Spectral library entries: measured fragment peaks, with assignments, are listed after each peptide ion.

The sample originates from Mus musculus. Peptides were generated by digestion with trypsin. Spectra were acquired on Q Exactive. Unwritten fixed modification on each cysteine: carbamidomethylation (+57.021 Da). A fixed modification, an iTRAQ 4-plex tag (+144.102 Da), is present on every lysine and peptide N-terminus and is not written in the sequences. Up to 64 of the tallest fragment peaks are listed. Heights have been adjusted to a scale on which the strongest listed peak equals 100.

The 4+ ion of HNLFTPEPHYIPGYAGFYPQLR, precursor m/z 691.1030
110.071	7.5 = imm. H
119.049	4.1
120.081	49.9 = imm. F
136.076	78.7 = imm. Y
145.108	10.1 = whole tag
155.081	4.4 = PG internal
175.119	15.7 = y1
177.102	7.4
207.124	11.6 = PH-CO internal
226.119	14.6 = PQ internal
227.103	4.0 = PE internal
229.155	5.0
235.119	12.9 = PH internal
244.177	5.8
257.161	14.9 = y4++
282.168	5.1 = b1
283.143	4.9
288.203	7.4 = y2
290.150	5.4
291.215	20.8
318.144	3.8 = PGY internal
324.155	5.8 = PEP internal
338.692	3.9 = y5++
339.203	5.0 = PQL internal
347.169	6.2
357.261	9.7
396.211	8.6 = b2
398.182	6.4 = PHY internal
404.299	11.4
416.261	8.6 = y3
418.209	4.0
456.331	11.5
460.253	4.1
496.287	13.3 = y4-NH3
509.295	13.8 = b3
511.267	4.4 = PHYI internal
513.314	100.0 = y4
517.384	3.8
533.342	5.4
595.316	14.1
609.313	48.0 = b9++
628.369	4.4 = a4
656.365	14.0 = b4
676.378	35.0 = y5
676.847	11.7
733.389	3.8
737.360	4.6 = PEPHYI internal
739.402	16.0 = b5-H2O
747.386	18.5 = b11++
751.374	4.9
757.413	13.0 = b5
811.434	6.1
812.436	8.8
823.447	10.4 = y6
824.422	10.7 = b13++
842.487	3.8
880.468	30.1 = y7
924.518	5.0
925.520	11.7
951.506	6.6 = y8
983.507	24.6 = b7
1024.591	5.7
1137.671	8.2
1236.736	7.8
How sure: very high

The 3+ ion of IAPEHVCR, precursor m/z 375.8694
101.071	3.3
101.087	2.0
110.071	100.0 = imm. H
112.087	2.7 = imm. R-NH3
136.076	4.0
144.106	3.1
145.108	34.4 = whole tag
147.113	2.7
155.118	3.1
158.092	7.8 = y1-NH3
163.118	5.1
167.081	2.6
169.133	2.2
175.119	21.6 = y1
183.112	2.1
186.114	2.9
207.138	2.2
209.140	4.1 = HV-CO internal
228.181	3.9
230.198	11.1 = a1
237.134	2.3 = HV internal
238.155	2.5
241.112	3.6
246.193	3.5
249.098	3.5
249.653	12.6
258.193	24.8 = b1
261.090	2.2
263.650	3.0
266.150	5.3
269.107	4.7
286.142	2.2 = y4++
289.210	2.1
291.215	53.9
301.199	3.7
301.235	7.4 = a2
304.139	3.0
318.122	5.2 = y2-NH3
319.167	2.2
329.230	7.5 = b2
335.149	6.5 = y2
347.213	2.1
352.204	2.3
355.692	3.3
361.209	18.2
371.219	2.4
388.267	6.9
389.235	6.4
389.272	8.4
390.283	14.6
391.276	4.4
397.267	2.1
434.218	9.3 = y3
473.321	2.2
487.301	2.2
498.298	2.9
555.327	3.5 = b4
571.277	4.7 = y4
577.308	2.3
584.352	5.5
602.363	10.8
605.311	2.9
605.412	2.0
700.316	2.0 = y5
How sure: very high

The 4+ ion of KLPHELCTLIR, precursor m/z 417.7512
101.071	6.3
102.055	15.9 = imm. E
110.071	33.2 = imm. H
120.081	27.7
130.065	12.2
133.043	11.7 = imm. C(cam)
136.076	19.5
145.108	18.4 = whole tag
156.113	7.1
158.092	12.5 = y1-NH3
159.092	9.1
175.119	54.7 = y1
187.144	6.4
195.159	12.0
199.180	7.6
207.124	13.2
209.157	9.1 = b1++
215.139	9.7
230.677	9.2
235.119	7.9
246.174	15.5
255.506	6.4 = b4+++
260.129	10.3
265.698	13.5 = b2++
266.670	34.9
271.177	14.9 = y2-NH3
288.203	27.7 = y2
291.215	72.9
298.519	6.6 = b5+++
299.158	7.1
300.227	6.9
303.178	7.0
320.879	6.1
345.224	8.9
346.221	7.8
348.236	14.6
360.760	8.2
367.756	6.1
368.257	7.6
368.757	100.0
382.755	37.0 = b4++
390.283	13.6
401.287	20.7 = y3
404.299	34.5
423.200	8.2
429.258	23.1
433.280	10.1
447.276	37.0 = b5++
473.284	6.7
498.243	10.3
501.281	9.9
502.283	12.6
502.335	23.2 = y4
503.818	8.6 = b6++
511.300	12.2
530.391	10.4 = b2
558.302	8.0
597.312	15.4
605.306	16.1
625.380	7.3
631.325	7.7
662.366	21.4 = y5
710.397	6.5
812.550	9.6
How sure: very high